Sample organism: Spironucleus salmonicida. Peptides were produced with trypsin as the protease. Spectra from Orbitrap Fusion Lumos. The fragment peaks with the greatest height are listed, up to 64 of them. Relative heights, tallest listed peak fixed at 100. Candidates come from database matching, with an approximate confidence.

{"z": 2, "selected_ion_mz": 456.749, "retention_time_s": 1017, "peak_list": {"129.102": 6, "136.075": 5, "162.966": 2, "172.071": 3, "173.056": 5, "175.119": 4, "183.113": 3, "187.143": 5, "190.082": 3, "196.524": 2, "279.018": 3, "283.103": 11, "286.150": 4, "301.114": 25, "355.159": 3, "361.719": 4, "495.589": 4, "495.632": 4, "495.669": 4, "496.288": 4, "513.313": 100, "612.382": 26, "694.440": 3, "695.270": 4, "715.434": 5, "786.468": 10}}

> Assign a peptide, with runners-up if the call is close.
DGQVPLQR
Est. probability: 0.98

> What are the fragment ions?
175.119	y1 +R
513.313	y4 +PLQ
612.382	y5 +V
173.056	b2 +DG
301.114	b3 +Q
286.150	y2-NH3
496.288	y4-NH3
283.103	b3-H2O

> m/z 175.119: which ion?
At m/z 175.119: y1, corresponding to the last residue (R), charge 1+.